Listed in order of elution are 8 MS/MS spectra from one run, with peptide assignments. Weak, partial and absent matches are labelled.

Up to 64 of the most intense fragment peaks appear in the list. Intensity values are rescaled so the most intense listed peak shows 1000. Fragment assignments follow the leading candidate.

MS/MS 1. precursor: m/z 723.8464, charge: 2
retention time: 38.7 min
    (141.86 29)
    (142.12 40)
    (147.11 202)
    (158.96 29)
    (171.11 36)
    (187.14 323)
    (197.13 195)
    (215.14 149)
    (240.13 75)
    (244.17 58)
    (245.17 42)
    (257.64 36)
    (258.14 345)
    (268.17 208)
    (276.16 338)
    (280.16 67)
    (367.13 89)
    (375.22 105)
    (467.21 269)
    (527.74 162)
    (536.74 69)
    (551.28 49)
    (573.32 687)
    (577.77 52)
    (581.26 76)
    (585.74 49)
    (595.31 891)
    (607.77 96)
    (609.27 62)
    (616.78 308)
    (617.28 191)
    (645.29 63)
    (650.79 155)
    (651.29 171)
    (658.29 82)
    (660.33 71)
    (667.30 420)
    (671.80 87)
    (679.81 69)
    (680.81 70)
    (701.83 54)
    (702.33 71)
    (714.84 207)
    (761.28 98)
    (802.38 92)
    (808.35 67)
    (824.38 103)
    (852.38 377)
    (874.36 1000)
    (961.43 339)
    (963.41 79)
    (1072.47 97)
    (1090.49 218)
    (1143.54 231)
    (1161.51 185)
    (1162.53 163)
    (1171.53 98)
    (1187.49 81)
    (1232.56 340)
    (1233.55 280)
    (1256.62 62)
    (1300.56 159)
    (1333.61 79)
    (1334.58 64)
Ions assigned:
- y1 +K, 147.11
- y2 +E, 276.16
- y3 +V, 375.22
- y5 +PT, 573.32
- y7 +ND[+21.9819], 824.38
- y8 +H, 961.43
- y9 +E, 1090.49
- y10 +A, 1161.51
- y10(2+), 581.26
- y11 +A, 1232.56
- y11(2+), 616.78
- y12 +T, 1333.61
- y12(2+), 667.30
- b2 +IT, 215.14
- b8, 874.36
- b10 +PT, 1072.47
- b10(2+), 536.74
- b11 +V, 1171.53
- b12 +E, 1300.56
- b12(2+), 650.79
- y2-H2O, 258.14
- y11-H2O(2+), 607.77
- y12-H2O(2+), 658.29
- b2-H2O, 197.13
- b3-H2O, 268.17
- b10-H2O(2+), 527.74
- b11-NH3(2+), 577.77
- a2, 187.14
- a11, 1143.54
- p-H2O(2+), 714.84
- b12(2+) isotope, 651.29
Best hit: ITAAEHNDPTVEK with a sodium ion in place of a proton (+21.982 Da); the site is not settled - 0.90
Measured neutral mass: 1445.678 Da

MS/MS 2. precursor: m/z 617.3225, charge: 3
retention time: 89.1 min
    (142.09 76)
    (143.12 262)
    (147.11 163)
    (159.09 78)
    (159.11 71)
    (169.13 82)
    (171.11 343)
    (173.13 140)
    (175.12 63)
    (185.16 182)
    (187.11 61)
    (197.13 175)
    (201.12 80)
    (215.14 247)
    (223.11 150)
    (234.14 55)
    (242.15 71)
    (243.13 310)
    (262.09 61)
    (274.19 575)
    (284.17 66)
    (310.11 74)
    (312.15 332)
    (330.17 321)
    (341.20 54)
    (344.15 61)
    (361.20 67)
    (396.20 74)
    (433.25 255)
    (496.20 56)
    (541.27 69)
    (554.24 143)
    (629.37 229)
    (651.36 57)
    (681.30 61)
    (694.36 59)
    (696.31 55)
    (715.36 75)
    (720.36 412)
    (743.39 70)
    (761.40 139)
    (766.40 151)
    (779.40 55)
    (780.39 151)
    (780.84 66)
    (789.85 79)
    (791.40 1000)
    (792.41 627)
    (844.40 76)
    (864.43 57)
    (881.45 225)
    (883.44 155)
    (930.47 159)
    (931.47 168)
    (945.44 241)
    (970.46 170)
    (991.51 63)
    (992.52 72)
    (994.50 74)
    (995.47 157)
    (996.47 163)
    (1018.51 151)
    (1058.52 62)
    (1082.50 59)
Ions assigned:
- y1 +K, 147.11
- y2 +H, 284.17
- y3 +G, 341.20
- y6 +NM[+15.9949]I, 715.36
- y7 +E, 844.40
- y8 +T, 945.44
- y9 +I, 1058.52
- b3 +K[+58.0055]FV, 433.25
- b5 +PV, 629.37
- b6 +Y, 792.41
- y6-CH4SO, 651.36
- y8-CH4SO, 881.45
- a1, 159.11
Best hit: K[+58.0055]FVPVYITENM[+15.9949]IGHK - 0.75
Measured neutral mass: 1848.946 Da

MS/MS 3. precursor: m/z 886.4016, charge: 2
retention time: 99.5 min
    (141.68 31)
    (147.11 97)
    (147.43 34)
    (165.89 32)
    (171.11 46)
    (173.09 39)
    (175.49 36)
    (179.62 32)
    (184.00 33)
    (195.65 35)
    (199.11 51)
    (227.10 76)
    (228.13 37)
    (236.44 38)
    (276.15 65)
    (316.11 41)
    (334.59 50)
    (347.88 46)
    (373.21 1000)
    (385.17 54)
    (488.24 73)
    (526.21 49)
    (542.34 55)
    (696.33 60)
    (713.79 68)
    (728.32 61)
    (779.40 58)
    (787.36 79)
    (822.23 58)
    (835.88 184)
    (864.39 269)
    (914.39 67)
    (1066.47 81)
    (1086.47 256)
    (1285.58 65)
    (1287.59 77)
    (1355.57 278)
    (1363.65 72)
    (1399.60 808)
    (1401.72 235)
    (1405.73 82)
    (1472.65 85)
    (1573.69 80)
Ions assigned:
- y1 +K, 147.11
- y2 +E, 276.15
- y3 +P, 373.21
- y4 +D, 488.24
- y10, 1086.47
- y14, 1472.65
- y15 +T, 1573.69
- y15(2+), 787.36
- y16(2+) +P, 835.88
- b2 +TP, 199.11
- b11, 1066.47
- b14 +FAD, 1399.60
- y14-NH3(2+), 728.32
- a2, 171.11
- internal PE, 227.10
- internal PTGE, 385.17
Best hit: TPTGESIGSVDFADPEK, carrying a sodium ion in place of a proton (+21.982 Da) at an undetermined site - 0.90
Measured neutral mass: 1770.789 Da

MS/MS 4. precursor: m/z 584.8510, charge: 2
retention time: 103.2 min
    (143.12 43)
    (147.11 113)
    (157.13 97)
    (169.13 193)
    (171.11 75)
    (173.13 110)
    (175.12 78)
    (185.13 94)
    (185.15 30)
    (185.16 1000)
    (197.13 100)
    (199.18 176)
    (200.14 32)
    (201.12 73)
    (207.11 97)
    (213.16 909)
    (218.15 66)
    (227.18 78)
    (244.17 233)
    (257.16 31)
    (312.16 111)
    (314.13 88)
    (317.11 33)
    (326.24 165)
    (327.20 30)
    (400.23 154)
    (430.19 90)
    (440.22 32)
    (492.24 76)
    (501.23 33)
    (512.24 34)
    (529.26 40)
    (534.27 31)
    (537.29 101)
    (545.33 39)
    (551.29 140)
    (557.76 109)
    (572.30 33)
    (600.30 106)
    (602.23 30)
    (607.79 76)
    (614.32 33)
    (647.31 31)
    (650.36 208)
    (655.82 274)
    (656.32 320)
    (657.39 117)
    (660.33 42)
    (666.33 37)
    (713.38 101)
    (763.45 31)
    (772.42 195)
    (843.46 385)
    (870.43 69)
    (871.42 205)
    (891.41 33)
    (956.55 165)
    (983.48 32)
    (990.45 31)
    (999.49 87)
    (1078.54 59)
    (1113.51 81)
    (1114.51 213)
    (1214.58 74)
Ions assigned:
- y1 +K, 147.11
- y2 +P, 244.17
- y6, 657.39
- y7 +N[+0.9840], 772.42
- y8 +A, 843.46
- y9 +L, 956.55
- b2 +VL, 213.16
- b3 +L, 326.24
- b7, 713.38
- a2, 185.16
- internal LA-CO, 157.13
- internal VP-CO, 169.13
- internal LA, 185.13
- internal VP, 197.13
- internal LL-CO, 199.18
- internal LL, 227.18
- internal N[+0.9840]SN, 317.11
- internal NLV, 327.20
- internal N[+0.9840]SNL, 430.19
Best hit: VLLAN[+0.9840]SNLVPK - 0.95; VLLANSN[+0.9840]LVPK - 0.05
The fragments leave the site open.
Calculated monoisotopic mass: 1167.6863 Da; Measured neutral mass: 1167.687 Da

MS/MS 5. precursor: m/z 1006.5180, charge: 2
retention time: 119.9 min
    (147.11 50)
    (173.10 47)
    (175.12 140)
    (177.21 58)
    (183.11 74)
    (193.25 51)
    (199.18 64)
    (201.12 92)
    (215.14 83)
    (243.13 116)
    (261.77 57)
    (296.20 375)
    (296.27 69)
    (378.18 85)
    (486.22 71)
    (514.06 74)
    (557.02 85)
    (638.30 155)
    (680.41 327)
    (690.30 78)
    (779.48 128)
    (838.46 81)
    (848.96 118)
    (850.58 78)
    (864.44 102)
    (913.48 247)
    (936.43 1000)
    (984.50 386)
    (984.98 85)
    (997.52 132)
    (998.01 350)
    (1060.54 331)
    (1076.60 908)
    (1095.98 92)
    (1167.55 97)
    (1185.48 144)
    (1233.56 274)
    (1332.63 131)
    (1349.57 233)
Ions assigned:
- y1 +R, 175.12
- y6, 680.41
- y7 +V, 779.48
- y10 +APE, 1076.60
- y16(2+), 848.96
- y17(2+) +E, 913.48
- b5, 486.22
- b9, 936.43
- b12 +APE, 1233.56
- b13 +V, 1332.63
- p-H2O(2+), 997.52
- p-NH3(2+), 998.01
- internal LT, 215.14
Best hit: GEEVAVLTDAPEVPPPITR plus a sodium ion in place of a proton (+21.982 Da), site not determined - 0.40
Measured neutral mass: 2011.021 Da

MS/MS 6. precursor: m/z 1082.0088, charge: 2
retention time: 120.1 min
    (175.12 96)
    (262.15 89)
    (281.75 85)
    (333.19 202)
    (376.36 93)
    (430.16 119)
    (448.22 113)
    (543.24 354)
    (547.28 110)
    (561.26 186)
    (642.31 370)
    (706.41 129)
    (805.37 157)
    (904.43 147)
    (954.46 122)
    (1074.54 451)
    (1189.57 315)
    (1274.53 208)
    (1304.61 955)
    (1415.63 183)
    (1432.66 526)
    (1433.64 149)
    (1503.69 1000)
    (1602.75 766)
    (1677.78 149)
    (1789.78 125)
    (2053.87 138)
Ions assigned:
- y1 +R, 175.12
- y2 +S, 262.15
- y3 +A, 333.19
- y4 +D, 448.22
- y5 +V, 547.28
- y7 +EE, 805.37
- y8 +V, 904.43
- y10 +GI, 1074.54
- y11 +D, 1189.57
- y12 +N[+0.9840], 1304.61
- y13 +Q, 1432.66
- y14 +A, 1503.69
- y15 +V, 1602.75
- b6, 561.26
- y13-NH3, 1415.63
- b5-H2O, 430.16
- b6-H2O, 543.24
- b7-H2O, 642.31
Best hit: DSGTSIVAQN[+0.9840]DGIVEEVDASR - 0.98
Calculated monoisotopic mass: 2161.9975 Da; Measured neutral mass: 2162.003 Da

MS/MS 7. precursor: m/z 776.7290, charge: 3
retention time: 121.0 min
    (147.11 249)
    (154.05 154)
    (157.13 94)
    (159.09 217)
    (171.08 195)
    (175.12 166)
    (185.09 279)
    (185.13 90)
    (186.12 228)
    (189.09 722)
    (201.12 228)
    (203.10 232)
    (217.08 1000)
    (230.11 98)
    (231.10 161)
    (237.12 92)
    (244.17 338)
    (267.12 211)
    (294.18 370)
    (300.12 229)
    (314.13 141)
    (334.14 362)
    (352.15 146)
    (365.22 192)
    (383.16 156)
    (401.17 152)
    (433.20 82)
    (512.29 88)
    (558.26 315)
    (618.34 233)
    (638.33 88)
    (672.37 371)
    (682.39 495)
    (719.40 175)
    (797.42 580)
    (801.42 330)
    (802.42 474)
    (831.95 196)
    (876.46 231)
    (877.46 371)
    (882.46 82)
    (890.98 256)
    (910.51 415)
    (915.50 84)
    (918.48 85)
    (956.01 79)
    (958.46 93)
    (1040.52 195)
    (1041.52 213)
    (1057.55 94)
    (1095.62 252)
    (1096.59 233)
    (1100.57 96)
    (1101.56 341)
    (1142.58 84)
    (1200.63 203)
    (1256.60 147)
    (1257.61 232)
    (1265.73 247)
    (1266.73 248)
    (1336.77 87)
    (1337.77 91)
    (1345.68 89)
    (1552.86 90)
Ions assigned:
- y1 +K, 147.11
- y2 +F, 294.18
- y3 +A, 365.22
- y4 +F, 512.29
- y6 +GL, 682.39
- y9 +K[+58.0055]LN, 1095.62
- y11 +GL, 1265.73
- y12 +A, 1336.77
- y13(2+) +T, 719.40
- y16(2+) +TQN, 890.98
- b2 +SE, 217.08
- y15-NH3(2+), 831.95
- y16-NH3(2+), 882.46
- b3-H2O, 300.12
- b4-H2O, 401.17
- a2, 189.09
- internal TAG, 230.11
- y11 isotope, 1266.73
- y12 isotope, 1337.77
Best hit: SETTETQNTAGLK[+58.0055]LNGLFAFK - 0.70
Measured neutral mass: 2327.165 Da

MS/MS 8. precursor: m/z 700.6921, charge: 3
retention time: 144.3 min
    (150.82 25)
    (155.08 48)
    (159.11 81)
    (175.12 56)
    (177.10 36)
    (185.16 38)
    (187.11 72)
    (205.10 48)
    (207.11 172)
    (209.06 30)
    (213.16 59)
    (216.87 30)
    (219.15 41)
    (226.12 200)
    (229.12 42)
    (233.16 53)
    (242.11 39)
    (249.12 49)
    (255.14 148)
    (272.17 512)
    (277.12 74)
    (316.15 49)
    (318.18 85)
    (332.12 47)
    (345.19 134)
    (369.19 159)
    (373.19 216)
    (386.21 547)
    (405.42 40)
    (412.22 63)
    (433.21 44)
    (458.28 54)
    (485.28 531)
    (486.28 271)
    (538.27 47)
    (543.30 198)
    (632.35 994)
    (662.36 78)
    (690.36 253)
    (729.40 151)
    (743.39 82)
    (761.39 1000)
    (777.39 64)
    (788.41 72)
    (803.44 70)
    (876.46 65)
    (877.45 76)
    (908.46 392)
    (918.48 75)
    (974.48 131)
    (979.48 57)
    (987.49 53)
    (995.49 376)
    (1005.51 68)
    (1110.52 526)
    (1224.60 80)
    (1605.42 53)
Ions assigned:
- y1 +R, 175.12
- y2 +P, 272.17
- y3 +N, 386.21
- y4 +V, 485.28
- y5 +F, 632.35
- y6 +E, 761.39
- y7 +F, 908.46
- y8 +S, 995.49
- y9 +D, 1110.52
- b2 +VS, 187.11
- b5 +PGA, 412.22
- b8 +FLG, 729.40
- b9 +F, 876.46
- y2-NH3, 255.14
- y3-NH3, 369.19
- y6-H2O, 743.39
- a2, 159.11
- internal PG, 155.08
- internal GF-CO, 177.10
- internal GF, 205.10
- internal PGA, 226.12
- internal LD, 229.12
- internal SPG, 242.11
- internal FE-CO, 249.12
- internal FE, 277.12
- internal LDS, 316.15
- internal FLG, 318.18
- internal PGAF, 373.19
- internal GFLD, 433.21
Best hit: VSPGAFLGFLDSFEFVNPR with an M+1 precursor - 0.99
Calculated monoisotopic mass: 2098.0524 Da; Measured neutral mass: 2099.054 Da (M+1 peak)

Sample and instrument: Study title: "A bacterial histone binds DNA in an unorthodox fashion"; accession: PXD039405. Protein digestion was performed with trypsin. Peptide fragmentation: HCD.